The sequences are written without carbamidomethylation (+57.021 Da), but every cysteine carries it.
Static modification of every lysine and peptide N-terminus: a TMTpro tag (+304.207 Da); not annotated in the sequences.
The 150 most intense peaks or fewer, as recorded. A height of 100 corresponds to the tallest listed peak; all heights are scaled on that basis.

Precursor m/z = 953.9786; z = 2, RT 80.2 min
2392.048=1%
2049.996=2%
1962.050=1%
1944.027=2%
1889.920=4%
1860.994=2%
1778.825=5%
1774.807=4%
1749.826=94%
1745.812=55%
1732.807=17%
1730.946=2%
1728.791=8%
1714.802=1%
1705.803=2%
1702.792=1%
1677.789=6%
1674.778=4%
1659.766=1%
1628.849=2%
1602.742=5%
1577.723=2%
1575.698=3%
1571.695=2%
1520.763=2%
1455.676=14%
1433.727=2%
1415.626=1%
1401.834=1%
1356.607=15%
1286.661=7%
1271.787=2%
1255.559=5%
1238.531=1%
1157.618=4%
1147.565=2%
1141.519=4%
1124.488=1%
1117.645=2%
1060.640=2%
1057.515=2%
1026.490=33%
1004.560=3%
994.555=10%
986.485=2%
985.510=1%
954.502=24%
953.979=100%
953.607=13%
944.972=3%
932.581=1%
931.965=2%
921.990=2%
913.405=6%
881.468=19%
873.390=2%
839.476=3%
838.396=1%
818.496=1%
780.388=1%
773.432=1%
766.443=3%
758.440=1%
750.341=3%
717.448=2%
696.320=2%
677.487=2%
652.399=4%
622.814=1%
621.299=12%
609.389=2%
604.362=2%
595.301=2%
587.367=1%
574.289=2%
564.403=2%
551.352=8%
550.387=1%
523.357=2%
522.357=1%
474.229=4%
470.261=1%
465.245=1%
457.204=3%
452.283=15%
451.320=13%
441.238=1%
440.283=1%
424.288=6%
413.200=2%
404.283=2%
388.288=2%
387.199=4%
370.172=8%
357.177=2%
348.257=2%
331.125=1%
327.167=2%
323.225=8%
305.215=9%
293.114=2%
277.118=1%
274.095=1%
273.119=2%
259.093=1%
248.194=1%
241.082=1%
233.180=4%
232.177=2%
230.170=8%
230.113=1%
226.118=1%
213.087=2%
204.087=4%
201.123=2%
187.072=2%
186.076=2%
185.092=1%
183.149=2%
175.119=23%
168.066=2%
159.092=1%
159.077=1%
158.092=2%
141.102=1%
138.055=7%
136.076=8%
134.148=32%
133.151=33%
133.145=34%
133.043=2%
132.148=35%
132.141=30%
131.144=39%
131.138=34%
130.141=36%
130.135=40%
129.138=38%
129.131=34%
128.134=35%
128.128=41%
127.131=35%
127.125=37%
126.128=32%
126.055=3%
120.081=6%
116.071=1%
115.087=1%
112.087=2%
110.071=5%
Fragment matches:
imm R-NH3 112.09
imm F 120.08
tag reporter 126.13
tag reporter 127.13
tag reporter 127.13
tag reporter 128.13
tag reporter 128.13
tag reporter 129.13
tag reporter 129.14
tag reporter 130.14
tag reporter 130.14
tag reporter 131.14
tag reporter 131.14
tag reporter 132.14
tag reporter 132.15
tag reporter 133.15
tag reporter 133.15
tag reporter 134.15
imm Y 136.08
y1-NH3 158.09
y1 175.12
int SP 185.09
int VT 201.12
int PD 213.09
y2-NH3 273.12
int EF 277.12
int YE 293.11
cleaved tag 305.22
int TND 331.13
y3-NH3 370.17
y3 387.20
a1 424.29
b1 452.28
y7 2+ 457.20
y4 474.23
a2 523.36
b2 551.35
y5 621.30
b3 652.40
y6 750.34
b4 766.44
b5 881.47
y7 913.41
prec-H2O 2+ 944.97
prec 2+ 953.98
b6 994.56
y8 1026.49
y9-NH3 1124.49
y9 1141.52
b7 1157.62
y10-NH3 1238.53
y10 1255.56
b8 1286.66
y11 1356.61
b9 1433.73
y12 1455.68
b10 1520.76
Ranked matches:
1) FVTNDIYEFSPDR [99%]
Calculated monoisotopic mass: 1905.9433 Da
Mass error: -0.4 ppm
Bond coverage: 11 of 12
Taxon: Rattus norvegicus
Measured neutral mass: 1905.943 Da
Stretches of unproven order: P11-D12

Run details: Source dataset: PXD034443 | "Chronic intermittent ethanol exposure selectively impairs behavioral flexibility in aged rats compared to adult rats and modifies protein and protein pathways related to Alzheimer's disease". The sample was taken from Rattus norvegicus. The sample: material: hippocampus; time: young adult (8 weeks old at start); tmt mix: ethanol gavage and water gavage rats; fraction: 23. Proteolysis was carried out with trypsin. Spectra were acquired on Q Exactive HF.